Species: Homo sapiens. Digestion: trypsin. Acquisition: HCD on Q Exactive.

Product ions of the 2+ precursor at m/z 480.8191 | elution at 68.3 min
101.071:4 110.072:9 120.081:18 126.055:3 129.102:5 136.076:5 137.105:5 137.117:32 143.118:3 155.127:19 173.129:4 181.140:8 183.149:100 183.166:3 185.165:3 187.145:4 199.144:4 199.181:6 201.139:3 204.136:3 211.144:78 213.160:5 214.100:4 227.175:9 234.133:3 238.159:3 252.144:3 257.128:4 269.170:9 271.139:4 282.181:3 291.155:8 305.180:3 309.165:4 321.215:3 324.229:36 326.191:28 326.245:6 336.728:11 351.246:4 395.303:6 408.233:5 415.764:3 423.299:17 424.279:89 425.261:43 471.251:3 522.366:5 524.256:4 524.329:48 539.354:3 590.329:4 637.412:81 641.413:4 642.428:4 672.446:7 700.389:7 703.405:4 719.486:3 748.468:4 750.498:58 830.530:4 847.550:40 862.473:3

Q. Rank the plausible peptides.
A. IPLLVVGNK(+8)
Match probability: 0.99

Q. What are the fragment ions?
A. 137.12 [y1-H2O]; 155.13 [y1]; 183.15 [a2]; 185.17 [LV-CO internal]; 199.14 [VV internal]; 199.18 [LL-CO internal]; 211.14 [b2]; 213.16 [LV internal]; 227.18 [LL internal]; 252.14 [y2-NH3]; 269.17 [y2]; 271.14 [VGN internal]; 309.17 [y3-NH3]; 324.23 [b3]; 326.19 [y3]; 326.25 [LLV internal]; 408.23 [y4-NH3]; 415.76 [y8-NH3++]; 423.30 [PLLV internal]; 424.28 [y8++]; 425.26 [y4]; 522.37 [PLLVV internal]; 524.33 [y5]; 637.41 [y6]; 750.50 [y7]; 830.53 [y8-NH3]; 847.55 [y8]